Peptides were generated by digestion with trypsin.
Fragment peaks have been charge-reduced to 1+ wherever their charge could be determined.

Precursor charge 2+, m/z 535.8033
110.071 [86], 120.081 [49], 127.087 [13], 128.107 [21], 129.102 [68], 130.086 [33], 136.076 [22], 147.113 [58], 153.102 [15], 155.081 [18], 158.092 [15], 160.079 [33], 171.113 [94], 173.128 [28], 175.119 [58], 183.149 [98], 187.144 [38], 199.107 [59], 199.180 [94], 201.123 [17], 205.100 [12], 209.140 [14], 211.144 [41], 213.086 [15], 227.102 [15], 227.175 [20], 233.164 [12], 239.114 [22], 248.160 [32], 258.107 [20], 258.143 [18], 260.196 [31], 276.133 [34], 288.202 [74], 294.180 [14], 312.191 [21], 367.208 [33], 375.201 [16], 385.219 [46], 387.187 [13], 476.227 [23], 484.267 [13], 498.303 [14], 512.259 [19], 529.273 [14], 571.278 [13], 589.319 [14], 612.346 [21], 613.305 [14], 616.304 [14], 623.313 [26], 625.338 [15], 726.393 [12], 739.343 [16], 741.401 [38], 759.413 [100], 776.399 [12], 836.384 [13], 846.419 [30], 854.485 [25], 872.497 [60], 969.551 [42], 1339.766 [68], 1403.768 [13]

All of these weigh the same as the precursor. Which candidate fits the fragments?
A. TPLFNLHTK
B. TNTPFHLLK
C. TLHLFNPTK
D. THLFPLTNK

A fits best. Ion types: b and y; matched: 10 for A, 3 for B, 5 for C and 3 for D.

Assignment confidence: 0.99
Marked peaks: 147.113 [y1], 248.160 [y2], 385.219 [y3], 498.303 [y4], 612.346 [y5], 759.413 [y6], 872.497 [y7], 969.551 [y8], 199.107 [b2], 312.191 [b3], 129.102 [y1-18], 130.086 [y1-17], 367.208 [y3-18], 741.401 [y6-18], 854.485 [y7-18], 294.180 [b3-18], 171.113 [a2], 183.149 [int PL-28], 211.144 [int PL], 239.114 [int HT], 375.201 [int LFN], 512.259 [int FNLH], 110.071 [immonium H], 120.081 [immonium F]